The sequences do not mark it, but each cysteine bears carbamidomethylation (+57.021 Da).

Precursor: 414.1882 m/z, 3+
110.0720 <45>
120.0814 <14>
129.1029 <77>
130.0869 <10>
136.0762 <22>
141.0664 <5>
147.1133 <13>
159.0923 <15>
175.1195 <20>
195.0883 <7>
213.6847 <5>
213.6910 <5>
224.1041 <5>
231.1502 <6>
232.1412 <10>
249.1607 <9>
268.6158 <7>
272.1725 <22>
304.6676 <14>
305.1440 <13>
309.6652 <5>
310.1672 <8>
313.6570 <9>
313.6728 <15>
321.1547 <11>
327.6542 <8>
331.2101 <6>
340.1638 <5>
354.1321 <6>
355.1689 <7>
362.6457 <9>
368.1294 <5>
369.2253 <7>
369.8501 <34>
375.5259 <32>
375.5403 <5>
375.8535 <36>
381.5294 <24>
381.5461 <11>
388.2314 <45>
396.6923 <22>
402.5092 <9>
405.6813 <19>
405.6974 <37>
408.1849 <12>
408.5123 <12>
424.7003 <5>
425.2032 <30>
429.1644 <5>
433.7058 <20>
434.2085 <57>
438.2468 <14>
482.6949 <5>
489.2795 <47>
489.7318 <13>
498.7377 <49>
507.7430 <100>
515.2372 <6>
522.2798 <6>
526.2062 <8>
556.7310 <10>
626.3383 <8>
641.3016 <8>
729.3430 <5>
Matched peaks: y1 +R = 175.1195 | y2 +G = 232.1412 | y3 +V = 331.2101 | y4 +G = 388.2314 | y5 +T = 489.2795 | y6 +H = 626.3383 | y6^2+ = 313.6728 | y10^2+ = 556.7310 | y6-H2O^2+ = 304.6676 | y8-H3PO4^2+ = 405.6974 | y9-H3PO4^2+ = 434.2085 | y10-H3PO4^2+ = 507.7430 | b6-H3PO4^2+ = 327.6542 | b6-NH3^2+ = 368.1294 | precursor-H3PO4^3+ = 381.5294 | precursor-H2O^3+ = 408.1849 | precursor-NH3^3+ = 408.5123 | imm. H = 110.0720 | imm. F = 120.0814
Best candidate: KFGS[Phospho]DHTGVGR (near certain)
Error: +2.4 ppm; Matched intensity: 44%; Cleavages seen: 7 of 10; Taxon: Homo sapiens; Neutral mass: 1239.543 Da

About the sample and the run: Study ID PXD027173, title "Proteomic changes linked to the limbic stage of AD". Sample source (organism): Homo sapiens. Cryostat sections lysed in SDS/DTT, alkylated, ethanol precipitated; lysines chemically acetylated with NAS-d3 for global/acetylome, or Fe(III)-IMAC phosphopeptide enrichment; tryptic digestion; nanoLC C18 on Q Exactive HF-X, top20 or top15 DDA. Experimental condition: material: brain tissue, perirhinal cortex; clinical group: Alzheimer's disease (Braak stage III-IV); extract: Fe(III)-IMAC phosphopeptide enrichment. Peptides were generated by digestion with trypsin. Ion dissociation was performed by HCD.